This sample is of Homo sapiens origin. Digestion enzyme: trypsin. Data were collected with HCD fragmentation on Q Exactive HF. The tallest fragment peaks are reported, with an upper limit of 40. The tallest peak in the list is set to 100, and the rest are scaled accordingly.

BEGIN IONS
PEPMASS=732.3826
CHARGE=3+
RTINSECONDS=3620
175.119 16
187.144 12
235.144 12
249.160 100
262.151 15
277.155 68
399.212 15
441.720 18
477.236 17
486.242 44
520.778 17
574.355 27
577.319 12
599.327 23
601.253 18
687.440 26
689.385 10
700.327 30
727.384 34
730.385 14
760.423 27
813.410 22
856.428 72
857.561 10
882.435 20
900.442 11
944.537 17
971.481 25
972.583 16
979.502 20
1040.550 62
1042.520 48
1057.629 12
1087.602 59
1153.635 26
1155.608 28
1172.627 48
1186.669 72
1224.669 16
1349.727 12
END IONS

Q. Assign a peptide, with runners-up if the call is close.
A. DRDVDVLSAALK[+56.0262]EQLSHSR
Probability correct: 90%

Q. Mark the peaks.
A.
  175.119 y1
  262.151 y2
  399.212 y3
  441.720 b8-H2O^2
  477.236 b9-H2O^2
  486.242 y4
  520.778 y8^2
  577.319 y9^2
  599.327 y5
  601.253 b5
  700.327 b6
  727.384 y6
  813.410 b7
  856.428 y7
  882.435 b8-H2O
  900.442 b8
  971.481 b9
  1040.550 y8
  1042.520 b10
  1153.635 y9
  1155.608 b11
  1224.669 y10